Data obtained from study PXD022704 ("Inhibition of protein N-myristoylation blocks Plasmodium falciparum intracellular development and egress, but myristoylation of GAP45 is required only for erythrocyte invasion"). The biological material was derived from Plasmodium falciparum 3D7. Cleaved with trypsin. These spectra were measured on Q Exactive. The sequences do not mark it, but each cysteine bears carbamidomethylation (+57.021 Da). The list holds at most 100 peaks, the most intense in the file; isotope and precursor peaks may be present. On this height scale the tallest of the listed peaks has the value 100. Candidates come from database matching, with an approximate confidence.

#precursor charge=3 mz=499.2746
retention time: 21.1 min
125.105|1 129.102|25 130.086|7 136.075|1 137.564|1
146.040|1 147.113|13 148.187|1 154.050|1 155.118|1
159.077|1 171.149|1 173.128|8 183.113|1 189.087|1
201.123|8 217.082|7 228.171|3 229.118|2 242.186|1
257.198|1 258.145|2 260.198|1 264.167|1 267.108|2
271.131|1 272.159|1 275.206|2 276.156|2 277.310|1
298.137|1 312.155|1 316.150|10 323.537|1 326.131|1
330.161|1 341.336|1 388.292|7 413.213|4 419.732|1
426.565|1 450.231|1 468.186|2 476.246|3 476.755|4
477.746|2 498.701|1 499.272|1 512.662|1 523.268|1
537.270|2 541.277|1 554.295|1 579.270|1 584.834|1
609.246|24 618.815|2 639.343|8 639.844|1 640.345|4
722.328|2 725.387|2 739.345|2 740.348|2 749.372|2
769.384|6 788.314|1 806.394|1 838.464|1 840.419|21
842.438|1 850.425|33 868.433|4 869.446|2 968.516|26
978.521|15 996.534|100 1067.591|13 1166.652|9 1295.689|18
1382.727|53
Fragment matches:
mz,ion
129.102,y(1)-H2O
130.086,y(1)-NH3
147.113,y(1)
173.128,a(2)
183.113,b(2)-H2O
189.087,internal SE-CO
201.123,b(2)
217.082,internal SE
228.171,internal VK
229.118,internal EV
258.145,y(2)-H2O
267.108,internal HE
276.156,y(2)
298.137,internal SEV-H2O
312.155,b(3)-H2O
316.150,internal SEV
413.213,y(3)
419.732,b(8)-H2O²⁺
476.246,y(8)-NH3²⁺
499.272,prec³⁺
541.277,y(4)
639.343,y(11)-H2O²⁺
639.844,y(11)-H2O²⁺ 13C
769.384,y(6)
838.464,b(8)-H2O
840.419,y(7)
968.516,y(8)
1067.591,y(9)
1166.652,y(10)
1295.689,y(11)
1382.727,y(12)
Suggested sequence: LSEVVKAEVQHEK
ID confidence: confident, 99%
Next best: n/a
Mods: none; Formula: C65H110N18O22; Mass error: -1.5 ppm; Explained intensity: 52%; Taxon: Plasmodium falciparum; Precursor neutral mass: 1494.802 Da